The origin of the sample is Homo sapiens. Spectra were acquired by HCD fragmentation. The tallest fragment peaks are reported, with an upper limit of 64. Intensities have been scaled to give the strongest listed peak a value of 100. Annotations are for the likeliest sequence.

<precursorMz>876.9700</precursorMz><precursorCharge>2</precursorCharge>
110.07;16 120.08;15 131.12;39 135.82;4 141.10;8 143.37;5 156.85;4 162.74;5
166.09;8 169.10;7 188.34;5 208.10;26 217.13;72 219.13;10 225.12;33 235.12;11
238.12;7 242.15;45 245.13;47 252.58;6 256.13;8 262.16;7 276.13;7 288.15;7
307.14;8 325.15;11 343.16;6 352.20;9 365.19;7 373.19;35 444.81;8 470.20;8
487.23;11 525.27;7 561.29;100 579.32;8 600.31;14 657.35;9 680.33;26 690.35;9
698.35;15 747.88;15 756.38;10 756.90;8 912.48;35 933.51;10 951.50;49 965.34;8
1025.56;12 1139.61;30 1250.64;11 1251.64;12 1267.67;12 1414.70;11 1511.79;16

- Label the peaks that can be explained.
  219.13 → y2+
561.29 → y6+
698.35 → y7+
912.48 → y9+
1025.56 → y10+
1139.61 → y11+
1267.67 → y12+
1511.79 → y14+
242.15 → b2+
680.33 → y7-H2O+
1250.64 → y12-NH3+
747.88 → y14-NH3++
225.12 → b2-NH3+
141.10 → int. PA-CO
169.10 → int. PA
217.13 → int. PF-CO
235.12 → int. HP
238.12 → int. PAS-H2O
245.13 → int. PF
256.13 → int. PAS
276.13 → int. FQ
343.16 → int. PASS
352.20 → int. TLH
373.19 → int. QPF
487.23 → int. PFQN
600.31 → int. PFQNL
110.07 → H immonium
120.08 → F immonium
1251.64 → y12-NH3+ isotope

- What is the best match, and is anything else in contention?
  IQPFQNLTLHPASSSL, 99%